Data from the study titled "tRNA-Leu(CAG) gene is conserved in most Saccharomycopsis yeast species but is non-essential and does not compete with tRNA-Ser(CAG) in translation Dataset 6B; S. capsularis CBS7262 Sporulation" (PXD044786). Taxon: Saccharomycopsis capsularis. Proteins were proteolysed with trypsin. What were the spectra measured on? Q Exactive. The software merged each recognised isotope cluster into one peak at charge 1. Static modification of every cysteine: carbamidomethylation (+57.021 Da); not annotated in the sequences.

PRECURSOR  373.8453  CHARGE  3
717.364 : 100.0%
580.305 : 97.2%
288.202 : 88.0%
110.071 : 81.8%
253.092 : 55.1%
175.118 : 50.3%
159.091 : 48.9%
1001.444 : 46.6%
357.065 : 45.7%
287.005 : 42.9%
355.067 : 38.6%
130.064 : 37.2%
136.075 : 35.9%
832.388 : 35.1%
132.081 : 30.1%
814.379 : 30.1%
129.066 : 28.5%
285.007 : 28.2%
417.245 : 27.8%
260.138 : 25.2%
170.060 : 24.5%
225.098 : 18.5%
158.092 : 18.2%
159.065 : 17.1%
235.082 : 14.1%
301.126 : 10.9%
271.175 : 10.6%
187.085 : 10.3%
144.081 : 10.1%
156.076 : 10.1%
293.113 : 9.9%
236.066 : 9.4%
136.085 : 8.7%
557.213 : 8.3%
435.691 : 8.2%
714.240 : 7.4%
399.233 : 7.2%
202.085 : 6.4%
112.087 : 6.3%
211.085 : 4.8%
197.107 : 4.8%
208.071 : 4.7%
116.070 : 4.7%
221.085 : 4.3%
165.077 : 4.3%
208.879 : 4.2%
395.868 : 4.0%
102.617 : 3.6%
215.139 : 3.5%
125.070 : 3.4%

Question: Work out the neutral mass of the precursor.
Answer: From (m/z − 1.00728) × 3 we get 1118.514 Da.

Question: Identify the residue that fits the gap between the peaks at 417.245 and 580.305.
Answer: With a residue mass of 163.063, tyrosine (Y) matches the gap of 163.060.

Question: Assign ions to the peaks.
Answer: 175.118 y1 | 288.202 y2 | 417.245 y3 | 580.305 y4 | 717.364 y5 | 832.388 y6 | 158.092 y1-17 | 271.175 y2-17 | 399.233 y3-18 | 814.379 y6-18 | 1001.444 y7-17 | 260.138 a2 | 225.098 internal DH-28 | 253.092 internal DH | 293.113 internal YE | 301.126 internal HY | 110.071 imm(H) | 112.087 imm(R-17) | 136.075 imm(Y) | 159.091 imm(W)

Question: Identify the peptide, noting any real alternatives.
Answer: TWDHYELR
Reliability: almost certain